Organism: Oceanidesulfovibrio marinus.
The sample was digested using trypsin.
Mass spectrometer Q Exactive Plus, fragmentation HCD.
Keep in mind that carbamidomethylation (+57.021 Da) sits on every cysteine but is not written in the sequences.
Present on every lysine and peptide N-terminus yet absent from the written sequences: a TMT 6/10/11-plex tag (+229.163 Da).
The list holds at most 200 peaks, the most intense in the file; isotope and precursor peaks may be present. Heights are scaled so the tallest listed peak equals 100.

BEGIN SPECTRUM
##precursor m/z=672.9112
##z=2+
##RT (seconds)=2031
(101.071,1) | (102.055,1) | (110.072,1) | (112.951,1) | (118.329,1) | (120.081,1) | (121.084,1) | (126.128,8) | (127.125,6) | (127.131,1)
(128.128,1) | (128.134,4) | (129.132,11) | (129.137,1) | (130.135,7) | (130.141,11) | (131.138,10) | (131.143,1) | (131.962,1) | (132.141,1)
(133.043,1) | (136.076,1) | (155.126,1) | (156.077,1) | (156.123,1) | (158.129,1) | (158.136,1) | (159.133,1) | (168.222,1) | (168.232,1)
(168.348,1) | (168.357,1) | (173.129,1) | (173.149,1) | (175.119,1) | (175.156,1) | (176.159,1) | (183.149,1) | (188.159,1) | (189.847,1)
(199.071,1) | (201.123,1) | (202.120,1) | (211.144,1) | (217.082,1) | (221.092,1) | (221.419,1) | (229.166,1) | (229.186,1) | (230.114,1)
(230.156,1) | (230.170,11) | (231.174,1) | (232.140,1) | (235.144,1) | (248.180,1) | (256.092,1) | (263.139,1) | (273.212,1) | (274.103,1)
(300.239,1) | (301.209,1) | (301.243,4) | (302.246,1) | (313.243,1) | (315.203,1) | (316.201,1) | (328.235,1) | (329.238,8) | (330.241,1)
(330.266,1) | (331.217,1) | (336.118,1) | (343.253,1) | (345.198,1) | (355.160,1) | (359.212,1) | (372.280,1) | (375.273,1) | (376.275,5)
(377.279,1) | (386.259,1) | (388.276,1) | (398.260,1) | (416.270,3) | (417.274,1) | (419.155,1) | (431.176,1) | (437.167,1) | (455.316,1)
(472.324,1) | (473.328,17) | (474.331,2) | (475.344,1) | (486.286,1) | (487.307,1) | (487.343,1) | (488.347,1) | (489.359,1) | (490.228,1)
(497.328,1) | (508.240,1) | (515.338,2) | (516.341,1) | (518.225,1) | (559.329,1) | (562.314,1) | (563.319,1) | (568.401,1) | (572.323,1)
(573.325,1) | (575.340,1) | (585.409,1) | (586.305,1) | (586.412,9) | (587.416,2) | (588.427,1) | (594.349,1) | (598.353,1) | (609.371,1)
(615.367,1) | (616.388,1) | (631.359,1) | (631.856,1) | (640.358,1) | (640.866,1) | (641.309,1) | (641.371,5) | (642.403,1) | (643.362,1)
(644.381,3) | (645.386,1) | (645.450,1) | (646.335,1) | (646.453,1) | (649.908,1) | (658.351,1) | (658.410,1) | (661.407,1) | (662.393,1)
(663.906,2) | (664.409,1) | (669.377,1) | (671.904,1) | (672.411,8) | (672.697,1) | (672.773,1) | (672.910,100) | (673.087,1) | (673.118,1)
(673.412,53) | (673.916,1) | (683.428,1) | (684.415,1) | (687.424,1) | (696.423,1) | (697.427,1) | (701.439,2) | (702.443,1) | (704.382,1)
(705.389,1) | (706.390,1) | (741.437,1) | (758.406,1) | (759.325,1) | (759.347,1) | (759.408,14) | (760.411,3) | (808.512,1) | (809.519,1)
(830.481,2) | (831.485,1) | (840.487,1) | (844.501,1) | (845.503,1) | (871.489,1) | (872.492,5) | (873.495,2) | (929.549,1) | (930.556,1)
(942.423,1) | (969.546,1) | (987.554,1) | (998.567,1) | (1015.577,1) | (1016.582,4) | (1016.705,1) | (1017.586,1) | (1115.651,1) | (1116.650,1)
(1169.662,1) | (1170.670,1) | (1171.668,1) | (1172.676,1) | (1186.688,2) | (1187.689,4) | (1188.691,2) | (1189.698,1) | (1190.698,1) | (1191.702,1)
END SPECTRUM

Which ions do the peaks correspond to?
m/z 102.055: Imm-E
m/z 126.128: reporter ion
m/z 127.125: reporter ion
m/z 127.131: reporter ion
m/z 128.128: reporter ion
m/z 128.134: reporter ion
m/z 129.132: reporter ion
m/z 129.137: reporter ion
m/z 130.135: reporter ion
m/z 130.141: reporter ion
m/z 131.138: reporter ion
m/z 131.143: reporter ion
m/z 132.141: reporter ion 13C
m/z 183.149: internal IP-CO
m/z 211.144: internal IP
m/z 230.170: cleaved tag
m/z 231.174: cleaved tag 13C
m/z 301.243: a1+
m/z 302.246: a1+ 13C
m/z 329.238: b1+
m/z 330.241: b1+ 13C
m/z 376.275: y1+
m/z 377.279: y1+ 13C
m/z 388.276: a2+
m/z 398.260: b2-H2O+
m/z 416.270: b2+
m/z 417.274: b2+ 13C
m/z 431.176: internal SVED
m/z 455.316: y2-H2O+
m/z 473.328: y2+
m/z 474.331: y2+ 13C
m/z 487.343: a3+
m/z 488.347: a3+ 13C
m/z 497.328: b3-H2O+
m/z 515.338: b3+
m/z 516.341: b3+ 13C
m/z 568.401: y3-H2O+
m/z 586.412: y3+
m/z 587.416: y3+ 13C
m/z 616.388: a4+
m/z 644.381: b4+
m/z 645.386: b4+ 13C
m/z 663.906: precursor-H2O++
m/z 664.409: precursor-H2O++ 13C
m/z 672.910: precursor++
m/z 673.412: precursor++ 13C
m/z 673.916: precursor++ 13C2
m/z 683.428: y4-H2O+
m/z 684.415: y4-NH3+
m/z 701.439: y4+
m/z 702.443: y4+ 13C
m/z 759.408: b5+
m/z 760.411: b5+ 13C
m/z 830.481: y5+
m/z 831.485: y5+ 13C
m/z 844.501: a6+
m/z 845.503: a6+ 13C
m/z 872.492: b6+
m/z 873.495: b6+ 13C
m/z 929.549: y6+
m/z 930.556: y6+ 13C
m/z 969.546: b7+
m/z 998.567: y7-H2O+
m/z 1016.582: y7+
m/z 1017.586: y7+ 13C

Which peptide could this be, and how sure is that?
- VSVEDIPK (0.99)

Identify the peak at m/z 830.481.
The signal at m/z 830.481 corresponds to y5+, namely the last 5 residues (EDIPK), charge 1+.

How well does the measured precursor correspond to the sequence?
The deviation from the calculated m/z of 672.9106 is +0.9 ppm.

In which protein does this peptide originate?
Outer membrane protein assembly factor BamA (bamA, A0A6P1ZCM2), residues 216 to 223.

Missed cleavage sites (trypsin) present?
The peptide contains none.